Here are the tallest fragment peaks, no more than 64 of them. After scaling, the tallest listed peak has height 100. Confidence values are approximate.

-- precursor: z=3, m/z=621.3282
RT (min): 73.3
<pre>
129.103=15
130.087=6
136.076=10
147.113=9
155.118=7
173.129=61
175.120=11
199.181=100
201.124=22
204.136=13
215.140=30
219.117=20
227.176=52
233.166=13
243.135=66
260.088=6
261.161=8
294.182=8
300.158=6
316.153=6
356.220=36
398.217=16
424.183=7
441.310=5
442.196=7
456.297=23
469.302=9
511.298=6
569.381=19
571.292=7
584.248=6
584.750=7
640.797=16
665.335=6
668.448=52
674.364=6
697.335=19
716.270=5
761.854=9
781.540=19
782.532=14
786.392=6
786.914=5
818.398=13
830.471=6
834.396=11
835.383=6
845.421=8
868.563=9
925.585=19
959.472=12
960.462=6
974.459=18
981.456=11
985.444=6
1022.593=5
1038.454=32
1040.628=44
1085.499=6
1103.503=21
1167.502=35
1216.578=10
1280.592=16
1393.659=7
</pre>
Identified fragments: y1-H2O (129.103) | y1-NH3 (130.087) | Imm-Y (136.076) | y1 (147.113) | a2 (199.181) | y2 (204.136) | b2 (227.176) | int(IEG) (300.158) | int(ILE) (356.220) | y3 (398.217) | a4 (441.310) | b4 (469.302) | y4 (511.298) | y9^2 (584.248) | y9^2 M+1 (584.750) | y10^2 (640.797) | y11-CH4SO^2 (665.335) | y5 (674.364) | y11^2 (697.335) | y12^2 (761.854) | y13^2 (818.398) | y6 (834.396) | y8-CH4SO (974.459) | y8 (1038.454) | y9-CH4SO (1103.503) | y9 (1167.502) | y10-CH4SO (1216.578) | y10 (1280.592) | y11 (1393.659)
Best hit: IILEIIEGM[Oxidation]C[Carbamidomethyl]YLH[Carbamidomethyl]GK (confidence 90%)
Modified residues: oxidation on M9, carbamidomethylation on C10 and carbamidomethylation on H13; Elemental formula: C83H136N20O24S2; Calculated mass: 1860.9478 Da; Matched intensity: 48%; From protein: Receptor-interacting serine/threonine-protein kinase 1 (RIPK1, Q13546); Residues: 118-132; Taxon: Homo sapiens

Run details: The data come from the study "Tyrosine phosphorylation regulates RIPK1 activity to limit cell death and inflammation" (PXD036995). Organism of origin: Homo sapiens. The sample: strain: HEK293T; material: cells; genotype: overexpression of Flag-tagged human RIPK1; treatment: anti-Flag pull-down of Flag-RIPK1; extract: anti-Flag immunoprecipitate, in-gel tryptic digest. The protease here was trypsin. Fragment spectra were generated by HCD and measured on Orbitrap Fusion.